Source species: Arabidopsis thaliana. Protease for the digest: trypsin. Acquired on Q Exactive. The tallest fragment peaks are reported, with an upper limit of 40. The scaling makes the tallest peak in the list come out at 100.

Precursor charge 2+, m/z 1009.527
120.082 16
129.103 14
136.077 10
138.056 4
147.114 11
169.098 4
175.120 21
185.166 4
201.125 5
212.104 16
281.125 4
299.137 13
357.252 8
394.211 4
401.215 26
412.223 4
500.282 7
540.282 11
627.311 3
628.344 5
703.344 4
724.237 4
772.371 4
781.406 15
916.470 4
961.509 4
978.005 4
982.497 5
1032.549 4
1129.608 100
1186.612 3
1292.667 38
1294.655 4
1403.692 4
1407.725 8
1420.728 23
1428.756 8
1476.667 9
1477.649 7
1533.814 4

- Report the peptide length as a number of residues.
  Peptide length = 19 residues.

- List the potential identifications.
  VSPNSLQYPAGYLGAVPER [0.99]

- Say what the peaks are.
  136.077 [imm. Y], 169.098 [b2-H2O], 175.120 [y1], 201.125 [internal SL], 212.104 [internal PN], 281.125 [internal SPN-H2O], 299.137 [internal SPN], 401.215 [y3], 412.223 [internal PNSL], 500.282 [y4], 540.282 [internal PNSLQ], 628.344 [y6], 703.344 [internal PNSLQY], 916.470 [y17²⁺], 961.509 [y9], 1032.549 [y10], 1129.608 [y11], 1292.667 [y12], 1403.692 [y13-NH3], 1420.728 [y13], 1533.814 [y14]

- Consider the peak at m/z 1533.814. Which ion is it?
  What appears at m/z 1533.814 is y14, namely the last 14 residues (LQYPAGYLGAVPER), charge 1+.

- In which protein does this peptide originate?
  Threonine dehydratase biosynthetic, chloroplastic (OMR1, Q9ZSS6), residues 62 to 80; number of other genes with the same peptide: 1.

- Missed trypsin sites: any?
  No missed sites.

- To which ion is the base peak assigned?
  The ion y11 accounts for m/z 1129.608: the last 11 residues (PAGYLGAVPER), charge 1+.